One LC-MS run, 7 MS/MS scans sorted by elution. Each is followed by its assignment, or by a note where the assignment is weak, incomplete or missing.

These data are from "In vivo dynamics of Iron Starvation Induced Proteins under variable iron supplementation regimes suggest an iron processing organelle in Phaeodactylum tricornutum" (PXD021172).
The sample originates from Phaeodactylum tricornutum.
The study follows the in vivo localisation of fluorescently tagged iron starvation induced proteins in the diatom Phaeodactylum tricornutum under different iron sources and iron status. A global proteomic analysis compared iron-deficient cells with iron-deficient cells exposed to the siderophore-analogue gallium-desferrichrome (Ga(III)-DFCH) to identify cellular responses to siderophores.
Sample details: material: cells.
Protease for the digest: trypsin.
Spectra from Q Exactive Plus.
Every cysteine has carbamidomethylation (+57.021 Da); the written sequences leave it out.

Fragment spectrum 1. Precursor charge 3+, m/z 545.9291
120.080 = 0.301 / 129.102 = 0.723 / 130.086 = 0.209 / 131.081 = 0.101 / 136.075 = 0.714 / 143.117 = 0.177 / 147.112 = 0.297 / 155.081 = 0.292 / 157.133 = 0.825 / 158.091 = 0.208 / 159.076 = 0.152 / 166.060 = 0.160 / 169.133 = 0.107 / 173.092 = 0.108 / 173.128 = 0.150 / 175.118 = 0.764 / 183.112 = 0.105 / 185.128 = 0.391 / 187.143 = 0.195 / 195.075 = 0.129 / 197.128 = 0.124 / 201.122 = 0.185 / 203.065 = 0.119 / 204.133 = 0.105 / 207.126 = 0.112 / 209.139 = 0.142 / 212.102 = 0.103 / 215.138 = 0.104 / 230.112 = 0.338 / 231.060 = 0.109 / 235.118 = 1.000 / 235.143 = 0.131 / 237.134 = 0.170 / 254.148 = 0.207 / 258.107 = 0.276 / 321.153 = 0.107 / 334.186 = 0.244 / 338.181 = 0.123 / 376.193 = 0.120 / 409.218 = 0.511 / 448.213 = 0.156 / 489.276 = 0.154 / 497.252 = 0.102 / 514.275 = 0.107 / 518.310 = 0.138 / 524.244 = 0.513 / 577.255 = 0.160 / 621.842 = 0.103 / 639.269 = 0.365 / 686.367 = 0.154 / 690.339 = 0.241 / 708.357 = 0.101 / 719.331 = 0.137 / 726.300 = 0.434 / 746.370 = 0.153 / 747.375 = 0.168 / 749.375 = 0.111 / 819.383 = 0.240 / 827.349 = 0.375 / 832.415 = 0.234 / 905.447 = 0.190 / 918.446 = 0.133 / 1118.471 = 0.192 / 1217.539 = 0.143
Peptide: LAPHVYQTSDDAYR
ID confidence: confident
Modifications: none; Share of listed intensity explained: 40%; Bond coverage: 10 of 13; Protein's organism: Phaeodactylum tricornutum
What each peak is: 136.075 = imm(Y), 157.133 = a2, 158.091 = y1-NH3, 175.118 = y1, 185.128 = b2, 321.153 = y2-NH3, 334.186 = int PHV, 338.181 = y2, 409.218 = y3, 497.252 = int PHVY, 518.310 = b5, 524.244 = y4, 639.269 = y5, 726.300 = y6, 827.349 = y7, 1118.471 = y9, 1217.539 = y10

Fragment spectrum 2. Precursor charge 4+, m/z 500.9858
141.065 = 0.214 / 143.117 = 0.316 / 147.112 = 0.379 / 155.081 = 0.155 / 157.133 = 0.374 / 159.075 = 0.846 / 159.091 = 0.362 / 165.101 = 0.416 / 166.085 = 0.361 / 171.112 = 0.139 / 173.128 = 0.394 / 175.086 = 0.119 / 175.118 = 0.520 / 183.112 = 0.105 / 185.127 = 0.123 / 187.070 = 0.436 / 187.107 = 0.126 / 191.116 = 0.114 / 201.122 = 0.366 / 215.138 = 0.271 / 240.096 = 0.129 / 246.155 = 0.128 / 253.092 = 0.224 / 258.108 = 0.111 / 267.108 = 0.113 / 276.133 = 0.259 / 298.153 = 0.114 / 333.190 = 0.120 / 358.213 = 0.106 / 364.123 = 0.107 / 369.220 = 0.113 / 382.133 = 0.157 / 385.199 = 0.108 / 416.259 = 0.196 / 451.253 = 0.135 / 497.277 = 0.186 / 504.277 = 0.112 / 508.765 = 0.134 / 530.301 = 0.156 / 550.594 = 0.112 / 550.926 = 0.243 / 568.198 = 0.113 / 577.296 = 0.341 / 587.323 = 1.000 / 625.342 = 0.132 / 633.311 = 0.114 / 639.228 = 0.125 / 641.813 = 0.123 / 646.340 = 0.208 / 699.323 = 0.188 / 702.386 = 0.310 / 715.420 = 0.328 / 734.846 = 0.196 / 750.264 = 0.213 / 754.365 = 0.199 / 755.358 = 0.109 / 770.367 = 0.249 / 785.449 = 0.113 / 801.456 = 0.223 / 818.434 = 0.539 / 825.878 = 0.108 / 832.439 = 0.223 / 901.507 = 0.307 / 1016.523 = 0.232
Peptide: DAFQAADEHDWKGNGLAR
ID confidence: confident
Modifications: none; Share of listed intensity explained: 55%; Bond coverage: 14 of 17; Protein's organism: Phaeodactylum tricornutum
What each peak is: 143.117 = int GL-CO, 157.133 = int LA-CO, 159.075 = a2, 159.091 = imm(W), 171.112 = int GL, 175.118 = y1, 185.127 = int LA, 187.070 = b2, 246.155 = y2, 253.092 = int HD, 258.108 = int AAD, 267.108 = int EH, 276.133 = int FQ, 358.213 = y7^2, 364.123 = int DEH-H2O, 382.133 = int DEH, 385.199 = y10^3, 416.259 = y4, 451.253 = y8^2, 508.765 = y9^2, 530.301 = y5, 577.296 = y10^2, 587.323 = y6, 633.311 = y11-NH3^2, 641.813 = y11^2, 699.323 = y12^2, 715.420 = y7, 734.846 = y13^2, 770.367 = y14^2, 825.878 = y15-NH3^2, 901.507 = y8, 1016.523 = y9

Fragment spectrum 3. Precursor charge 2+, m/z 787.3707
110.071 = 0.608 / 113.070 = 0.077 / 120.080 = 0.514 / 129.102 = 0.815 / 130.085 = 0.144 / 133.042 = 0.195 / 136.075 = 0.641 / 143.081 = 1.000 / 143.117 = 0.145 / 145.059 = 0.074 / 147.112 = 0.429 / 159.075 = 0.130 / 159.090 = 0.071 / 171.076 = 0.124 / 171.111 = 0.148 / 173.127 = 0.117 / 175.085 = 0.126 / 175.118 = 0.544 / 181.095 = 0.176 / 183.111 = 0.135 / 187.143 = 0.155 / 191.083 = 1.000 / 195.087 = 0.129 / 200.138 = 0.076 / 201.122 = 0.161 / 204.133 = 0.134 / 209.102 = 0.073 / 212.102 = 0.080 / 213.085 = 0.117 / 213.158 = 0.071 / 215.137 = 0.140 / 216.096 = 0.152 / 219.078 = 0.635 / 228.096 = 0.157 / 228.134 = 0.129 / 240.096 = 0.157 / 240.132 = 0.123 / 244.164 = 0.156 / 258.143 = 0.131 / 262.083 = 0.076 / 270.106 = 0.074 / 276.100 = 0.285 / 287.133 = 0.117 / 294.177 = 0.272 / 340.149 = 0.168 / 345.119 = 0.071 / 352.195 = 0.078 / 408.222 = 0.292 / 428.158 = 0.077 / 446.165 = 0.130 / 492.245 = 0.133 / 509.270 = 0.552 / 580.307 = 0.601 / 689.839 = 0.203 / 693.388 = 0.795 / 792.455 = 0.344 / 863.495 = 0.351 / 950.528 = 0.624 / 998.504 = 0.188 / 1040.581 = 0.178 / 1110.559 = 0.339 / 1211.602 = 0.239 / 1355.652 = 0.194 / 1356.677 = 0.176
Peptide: SMGSTCSAVLATNFK
ID confidence: confident
Modifications: only the fixed ones; Share of listed intensity explained: 61%; Bond coverage: 13 of 14; Protein's organism: Phaeodactylum tricornutum
What each peak is: 120.080 = imm(F), 129.102 = y1-H2O, 130.085 = y1-NH3, 133.042 = imm(C(cam)), 143.117 = int AV-CO, 145.059 = int GS, 147.112 = y1, 159.075 = int SA, 171.111 = int AV, 191.083 = a2, 213.158 = int VL, 216.096 = int TN, 219.078 = b2, 240.132 = int SAV-H2O, 258.143 = int SAV, 262.083 = int TC, 276.100 = b3, 287.133 = int ATN, 294.177 = y2, 345.119 = b4-H2O, 408.222 = y3, 446.165 = b5-H2O, 492.245 = y4-NH3, 509.270 = y4, 580.307 = y5, 693.388 = y6, 792.455 = y7, 863.495 = y8, 950.528 = y9, 1110.559 = y10, 1211.602 = y11, 1355.652 = y13

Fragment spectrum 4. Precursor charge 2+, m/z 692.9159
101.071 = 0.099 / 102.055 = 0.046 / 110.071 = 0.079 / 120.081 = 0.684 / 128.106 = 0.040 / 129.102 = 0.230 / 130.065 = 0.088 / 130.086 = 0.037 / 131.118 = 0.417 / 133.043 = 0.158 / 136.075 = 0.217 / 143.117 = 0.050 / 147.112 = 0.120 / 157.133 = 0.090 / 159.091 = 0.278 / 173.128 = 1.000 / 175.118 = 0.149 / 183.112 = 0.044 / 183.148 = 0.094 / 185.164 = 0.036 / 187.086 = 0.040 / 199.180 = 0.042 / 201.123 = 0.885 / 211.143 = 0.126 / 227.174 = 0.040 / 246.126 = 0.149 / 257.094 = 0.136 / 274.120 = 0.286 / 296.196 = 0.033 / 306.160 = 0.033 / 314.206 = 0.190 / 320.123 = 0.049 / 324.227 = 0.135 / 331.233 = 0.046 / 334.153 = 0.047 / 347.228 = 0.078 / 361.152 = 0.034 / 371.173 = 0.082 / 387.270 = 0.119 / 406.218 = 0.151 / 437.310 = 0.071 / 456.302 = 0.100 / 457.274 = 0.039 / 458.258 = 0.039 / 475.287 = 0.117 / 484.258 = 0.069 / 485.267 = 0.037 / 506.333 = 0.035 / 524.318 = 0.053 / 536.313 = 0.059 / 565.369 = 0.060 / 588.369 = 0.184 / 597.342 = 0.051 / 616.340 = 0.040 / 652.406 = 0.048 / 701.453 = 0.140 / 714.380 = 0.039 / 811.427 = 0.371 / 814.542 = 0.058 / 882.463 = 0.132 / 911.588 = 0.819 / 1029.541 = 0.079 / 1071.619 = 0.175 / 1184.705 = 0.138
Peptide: TVLCPLLLQSLK
ID confidence: confident
Modifications: only the fixed ones; Share of listed intensity explained: 61%; Bond coverage: 9 of 11; Protein's organism: Phaeodactylum tricornutum
What each peak is: 101.071 = imm(Q), 129.102 = y1-H2O, 130.086 = y1-NH3, 133.043 = imm(C(cam)), 147.112 = y1, 173.128 = a2, 183.112 = b2-H2O, 183.148 = int PL-CO, 199.180 = int LL-CO, 201.123 = b2, 211.143 = int PL, 227.174 = int LL, 246.126 = int LC-CO, 274.120 = int LC, 296.196 = b3-H2O, 314.206 = b3, 324.227 = int PLL, 347.228 = y3, 371.173 = int LCP, 437.310 = int PLLL, 456.302 = y8^2, 457.274 = y4-H2O, 458.258 = y4-NH3, 475.287 = y4, 484.258 = int LCPL, 536.313 = y9^2, 565.369 = int PLLLQ, 588.369 = y5, 701.453 = y6, 814.542 = y7, 911.588 = y8, 1071.619 = y9, 1184.705 = y10

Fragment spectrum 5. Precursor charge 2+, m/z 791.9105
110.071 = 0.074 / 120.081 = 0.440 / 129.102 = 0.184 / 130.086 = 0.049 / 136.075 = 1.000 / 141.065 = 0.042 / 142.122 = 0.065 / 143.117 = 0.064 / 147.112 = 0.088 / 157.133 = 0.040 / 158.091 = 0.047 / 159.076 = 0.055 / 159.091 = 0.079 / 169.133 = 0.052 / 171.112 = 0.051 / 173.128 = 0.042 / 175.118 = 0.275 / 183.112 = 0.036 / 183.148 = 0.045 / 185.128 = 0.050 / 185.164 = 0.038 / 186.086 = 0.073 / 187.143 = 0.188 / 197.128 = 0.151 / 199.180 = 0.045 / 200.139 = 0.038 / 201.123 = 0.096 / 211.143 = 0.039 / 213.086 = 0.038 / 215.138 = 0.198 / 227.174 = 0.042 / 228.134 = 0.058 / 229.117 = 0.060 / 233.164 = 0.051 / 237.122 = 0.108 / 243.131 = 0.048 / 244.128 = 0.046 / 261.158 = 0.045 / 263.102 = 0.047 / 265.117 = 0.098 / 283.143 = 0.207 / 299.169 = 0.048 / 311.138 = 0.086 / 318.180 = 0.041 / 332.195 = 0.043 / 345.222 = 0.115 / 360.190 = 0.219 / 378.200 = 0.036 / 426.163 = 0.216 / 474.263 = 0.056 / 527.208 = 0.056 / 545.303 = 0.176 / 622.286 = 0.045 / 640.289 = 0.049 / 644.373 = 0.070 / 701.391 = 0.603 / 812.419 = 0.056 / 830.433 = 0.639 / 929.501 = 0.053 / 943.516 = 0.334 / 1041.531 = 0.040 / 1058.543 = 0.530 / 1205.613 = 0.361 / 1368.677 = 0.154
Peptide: LTYFDIEGVAEAVR
ID confidence: confident
Modifications: none; Share of listed intensity explained: 81%; Bond coverage: 11 of 13; Protein's organism: Phaeodactylum tricornutum
What each peak is: 120.081 = imm(F), 136.075 = imm(Y), 143.117 = int VA-CO, 158.091 = y1-NH3, 171.112 = int VA, 175.118 = y1, 187.143 = a2, 197.128 = b2-H2O, 201.123 = int DI-CO, 215.138 = b2, 228.134 = int GVA, 229.117 = int DI, 237.122 = int TY-CO, 243.131 = int IE, 263.102 = int FD, 265.117 = int TY, 283.143 = int YF-CO, 311.138 = int YF, 345.222 = y3, 360.190 = b3-H2O, 378.200 = b3, 426.163 = int YFD, 474.263 = y4, 527.208 = int TYFD, 545.303 = y5, 622.286 = b5-H2O, 640.289 = b5, 644.373 = y6, 701.391 = y7, 812.419 = y8-H2O, 830.433 = y8, 943.516 = y9, 1058.543 = y10, 1205.613 = y11, 1368.677 = y12

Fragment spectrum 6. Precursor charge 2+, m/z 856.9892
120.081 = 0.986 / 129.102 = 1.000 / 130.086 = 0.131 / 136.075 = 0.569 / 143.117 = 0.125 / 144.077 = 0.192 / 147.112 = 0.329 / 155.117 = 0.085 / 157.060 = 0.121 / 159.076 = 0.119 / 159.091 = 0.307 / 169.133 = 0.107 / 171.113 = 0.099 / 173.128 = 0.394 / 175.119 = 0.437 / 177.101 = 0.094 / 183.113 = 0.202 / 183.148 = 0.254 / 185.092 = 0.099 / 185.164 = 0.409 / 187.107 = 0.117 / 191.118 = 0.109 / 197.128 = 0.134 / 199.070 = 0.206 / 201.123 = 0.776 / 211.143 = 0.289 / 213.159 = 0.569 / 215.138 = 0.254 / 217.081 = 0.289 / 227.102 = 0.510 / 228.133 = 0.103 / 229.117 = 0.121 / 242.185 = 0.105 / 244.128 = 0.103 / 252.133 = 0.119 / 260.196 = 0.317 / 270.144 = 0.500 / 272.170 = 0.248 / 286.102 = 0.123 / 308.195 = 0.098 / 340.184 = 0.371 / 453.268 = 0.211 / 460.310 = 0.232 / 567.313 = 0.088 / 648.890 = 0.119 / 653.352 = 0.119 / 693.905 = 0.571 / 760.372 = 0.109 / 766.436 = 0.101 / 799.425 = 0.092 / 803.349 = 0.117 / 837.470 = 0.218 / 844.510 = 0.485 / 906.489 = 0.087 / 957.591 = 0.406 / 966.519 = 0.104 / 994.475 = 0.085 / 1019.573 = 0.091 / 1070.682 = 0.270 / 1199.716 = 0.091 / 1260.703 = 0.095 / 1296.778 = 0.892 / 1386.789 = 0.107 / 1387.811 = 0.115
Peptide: ISSEPELLAELASLKL
ID confidence: confident
Modifications: none; Share of listed intensity explained: 34%; Bond coverage: 8 of 15; Protein's organism: Phaeodactylum tricornutum
What each peak is: 173.128 = a2, 183.113 = b2-H2O, 201.123 = b2, 242.185 = y2-H2O, 260.196 = y2, 270.144 = b3-H2O, 340.184 = int PEL, 453.268 = int PELL, 460.310 = y4, 648.890 = y12^2, 653.352 = int PELLAE, 844.510 = y8, 957.591 = y9, 1070.682 = y10, 1199.716 = y11, 1296.778 = y12

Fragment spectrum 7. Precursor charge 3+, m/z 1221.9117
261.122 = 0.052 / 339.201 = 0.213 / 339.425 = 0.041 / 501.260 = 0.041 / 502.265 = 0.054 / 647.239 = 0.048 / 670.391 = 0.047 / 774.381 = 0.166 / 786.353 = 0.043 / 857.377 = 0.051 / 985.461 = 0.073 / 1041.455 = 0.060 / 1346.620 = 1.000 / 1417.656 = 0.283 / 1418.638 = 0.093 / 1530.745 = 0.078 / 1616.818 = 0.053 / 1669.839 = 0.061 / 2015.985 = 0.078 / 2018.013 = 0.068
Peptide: GAM(ox)DNCIIVAATASDAAPLQFLAPYTGAAMGEFFR
ID confidence: tentative
What each peak is: 261.122 = int PY, 339.201 = int PLQ, 670.391 = int PLQFLA, 786.353 = y6, 985.461 = y9, 1346.620 = y12, 1417.656 = y13, 1530.745 = y14, 2015.985 = y18